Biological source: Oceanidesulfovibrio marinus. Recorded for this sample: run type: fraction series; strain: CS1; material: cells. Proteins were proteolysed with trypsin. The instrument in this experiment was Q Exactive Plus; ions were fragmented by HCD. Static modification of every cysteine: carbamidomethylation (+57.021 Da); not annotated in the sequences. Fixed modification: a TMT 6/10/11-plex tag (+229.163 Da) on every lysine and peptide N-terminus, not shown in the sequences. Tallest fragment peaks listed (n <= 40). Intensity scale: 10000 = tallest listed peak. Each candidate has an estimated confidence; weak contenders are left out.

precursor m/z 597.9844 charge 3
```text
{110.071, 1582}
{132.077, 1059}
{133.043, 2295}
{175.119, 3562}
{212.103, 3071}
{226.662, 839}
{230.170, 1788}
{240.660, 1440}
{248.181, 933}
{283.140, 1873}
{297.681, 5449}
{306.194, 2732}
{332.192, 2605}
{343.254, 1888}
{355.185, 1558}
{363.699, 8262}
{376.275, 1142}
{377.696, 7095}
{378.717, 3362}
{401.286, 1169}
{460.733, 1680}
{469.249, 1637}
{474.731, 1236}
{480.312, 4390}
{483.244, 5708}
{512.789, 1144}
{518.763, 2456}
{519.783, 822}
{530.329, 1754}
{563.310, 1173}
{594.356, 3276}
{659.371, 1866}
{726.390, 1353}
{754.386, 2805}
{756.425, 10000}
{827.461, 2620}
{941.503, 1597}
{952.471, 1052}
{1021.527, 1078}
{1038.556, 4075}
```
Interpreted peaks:
y1 +R 175.119
y3 +LL 401.286
y4 +E 530.329
y5 +E 659.371
y6 +P 756.425
y6^2 378.717
y7 +A 827.461
y8 +N 941.503
y9 +P 1038.556
y9^2 519.783
b1 +L 343.254
b2 +H 480.312
b2^2 240.660
b3 +N 594.356
b3^2 297.681
b4 +C 754.386
b4^2 377.696
b6^2 +PN 483.244
b7^2 +A 518.763
y9-17 1021.527
b6-17^2 474.731
a4 726.390
PN internal 212.103
PNA internal 283.140
Imm-H 110.071
Imm-C(cam) 133.043
tag ion 230.170
Peptide matches:
1. LHNCPNAPEELLR, confident, 99%
Mods: only the fixed ones
Formula: C74[13C]4H127N22[15N]O23S
Error: +0.7 ppm
Bonds covered: 11 of 12
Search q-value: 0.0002
Observed mass: 1790.931 Da